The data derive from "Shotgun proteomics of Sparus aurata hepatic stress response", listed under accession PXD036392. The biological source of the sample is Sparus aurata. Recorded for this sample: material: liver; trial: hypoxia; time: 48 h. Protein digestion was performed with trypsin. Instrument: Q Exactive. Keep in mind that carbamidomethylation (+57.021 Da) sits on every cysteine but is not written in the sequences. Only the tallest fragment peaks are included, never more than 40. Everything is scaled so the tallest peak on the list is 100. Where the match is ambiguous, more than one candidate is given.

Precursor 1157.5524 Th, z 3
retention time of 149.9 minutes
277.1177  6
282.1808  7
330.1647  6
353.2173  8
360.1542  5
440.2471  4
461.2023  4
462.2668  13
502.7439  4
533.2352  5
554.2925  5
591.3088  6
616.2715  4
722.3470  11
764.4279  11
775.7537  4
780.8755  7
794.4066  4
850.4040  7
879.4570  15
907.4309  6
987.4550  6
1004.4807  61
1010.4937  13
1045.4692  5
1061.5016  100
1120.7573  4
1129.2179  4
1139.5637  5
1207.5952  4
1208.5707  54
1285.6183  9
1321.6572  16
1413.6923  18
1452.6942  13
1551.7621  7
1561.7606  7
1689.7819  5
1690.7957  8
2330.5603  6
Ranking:
  PALASGGPIDMFGAQFETEVMLFGPGQMETSVR	secure
Modifications: none | Formula: C153H236N38O48S3 | Calculated mass: 3469.6356 Da | Error: -0.1 ppm | Backbone bonds with an ion: 21 of 32 | Protein's organism: Sparus aurata | Observed mass: 3469.635 Da
Identified fragments: int. FE (277.1177), b3+ (282.1808), int. TEV (330.1647), b4+ (353.2173), b5+ (440.2471), int. TEVM (461.2023), y4+ (462.2668), y9++ (502.7439), b7+ (554.2925), y5+ (591.3088), y6+ (722.3470), b9+ (764.4279), y7+ (850.4040), b10+ (879.4570), y8+ (907.4309), y9-NH3+ (987.4550), y9+ (1004.4807), b11+ (1010.4937), y10+ (1061.5016), y11+ (1208.5707), b14+ (1285.6183), y12+ (1321.6572), b15+ (1413.6923), y13+ (1452.6942), y14+ (1551.7621), b17+ (1689.7819), b17+ isotope (1690.7957)